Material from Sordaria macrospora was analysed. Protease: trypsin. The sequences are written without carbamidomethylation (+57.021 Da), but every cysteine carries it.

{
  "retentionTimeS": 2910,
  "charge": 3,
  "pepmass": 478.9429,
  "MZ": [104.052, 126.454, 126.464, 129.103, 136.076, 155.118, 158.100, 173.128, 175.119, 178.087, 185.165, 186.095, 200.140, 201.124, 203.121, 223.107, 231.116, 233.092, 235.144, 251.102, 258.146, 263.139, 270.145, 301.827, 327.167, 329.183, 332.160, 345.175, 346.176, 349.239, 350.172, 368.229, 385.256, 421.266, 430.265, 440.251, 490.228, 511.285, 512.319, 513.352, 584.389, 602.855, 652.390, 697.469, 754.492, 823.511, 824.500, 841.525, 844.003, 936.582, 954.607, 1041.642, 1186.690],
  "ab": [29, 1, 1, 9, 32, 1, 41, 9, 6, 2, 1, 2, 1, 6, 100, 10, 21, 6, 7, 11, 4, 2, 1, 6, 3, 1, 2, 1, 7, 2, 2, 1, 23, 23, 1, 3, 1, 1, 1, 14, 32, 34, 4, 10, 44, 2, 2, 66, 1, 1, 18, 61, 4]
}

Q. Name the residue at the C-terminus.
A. Arginine, symbol R.

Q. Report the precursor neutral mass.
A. It comes to 1433.807 Da, via (m/z − 1.00728) × 3.

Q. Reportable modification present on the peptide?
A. No, none.

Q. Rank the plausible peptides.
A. MVYSLSGLAKPIR (99%)

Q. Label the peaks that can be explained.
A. 175.119 is y1; 385.256 is y3; 513.352 is y4; 584.389 is y5; 697.469 is y6; 349.239 is y6(2+); 754.492 is y7; 841.525 is y8; 421.266 is y8(2+); 954.607 is y9; 1041.642 is y10; 602.855 is y11(2+); 652.390 is y12(2+); 231.116 is b2; 368.229 is y3-17; 823.511 is y8-18; 824.500 is y8-17; 512.319 is y10-18(2+); 1186.690 is y11-18; 203.121 is a2; 173.128 is internal SL-28; 200.140 is internal AK; 201.124 is internal SL; 223.107 is internal YS-28; 233.092 is internal YS-18; 235.144 is internal VY-28; 251.102 is internal YS; 258.146 is internal LSG; 263.139 is internal VY; 329.183 is internal SGLA; 332.160 is internal VYS-18; 345.175 is internal SLSG; 350.172 is internal VYS; 104.052 is imm(M); 136.076 is imm(Y)